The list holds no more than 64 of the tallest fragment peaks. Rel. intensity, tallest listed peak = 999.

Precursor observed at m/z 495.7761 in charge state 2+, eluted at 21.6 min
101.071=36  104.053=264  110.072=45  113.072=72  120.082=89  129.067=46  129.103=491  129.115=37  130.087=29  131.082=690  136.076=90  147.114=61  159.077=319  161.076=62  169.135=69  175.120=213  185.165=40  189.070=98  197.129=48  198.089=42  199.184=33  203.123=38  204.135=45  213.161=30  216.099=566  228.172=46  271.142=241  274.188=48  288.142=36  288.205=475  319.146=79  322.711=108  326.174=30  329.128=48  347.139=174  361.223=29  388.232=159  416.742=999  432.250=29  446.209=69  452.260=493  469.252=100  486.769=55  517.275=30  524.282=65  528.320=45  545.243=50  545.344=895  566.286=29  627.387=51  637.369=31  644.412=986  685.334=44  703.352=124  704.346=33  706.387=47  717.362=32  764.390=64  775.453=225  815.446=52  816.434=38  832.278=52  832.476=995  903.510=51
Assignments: 101.071 is int(AG-CO) | 104.053 is imm. M | 129.067 is int(AG) | 129.115 is imm. R | 131.082 is a2 | 159.077 is b2 | 161.076 is int(GM-CO) | 175.120 is y1 | 189.070 is int(GM) | 198.089 is b3-H2O | 216.099 is b3 | 228.172 is int(VK) | 288.205 is y2 | 319.146 is a4 | 322.711 is y5²⁺ | 329.128 is b4-H2O | 347.139 is b4 | 388.232 is y6²⁺ | 416.742 is y7²⁺ | 446.209 is b5 | 452.260 is y8²⁺ | 486.769 is precursor-H2O²⁺ | 528.320 is y4-NH3 | 545.344 is y4 | 627.387 is y5-NH3 | 644.412 is y5 | 685.334 is b7-H2O | 703.352 is b7 | 775.453 is y6 | 815.446 is y7-NH3 | 816.434 is b8 | 832.476 is y7 | 903.510 is y8
Proposed peptides: {"SAGMVKELR": "99%"}
Elemental formula: C41H75N13O13S
Monoisotopic mass: 989.5328 Da
Error: +4.9 ppm
Share of listed intensity explained: 80%
Bond coverage: 7 of 8
Organism: Acididesulfobacillus acetoxydans
Measured neutral mass: 989.538 Da
Cleavage: one end was not made by the enzyme

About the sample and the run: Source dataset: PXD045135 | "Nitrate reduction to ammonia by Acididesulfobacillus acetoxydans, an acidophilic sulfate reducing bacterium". Taxon: Acididesulfobacillus acetoxydans. The sample: strain: DSM 29876; material: cells; medium: anoxic basal medium with glycerol and yeast extract; time: mid-exponential phase; treatment: sulfate as electron acceptor (20 mM sulfate). Cleaved with trypsin. The instrument was Orbitrap Exploris 480, and the fragmentation method was HCD.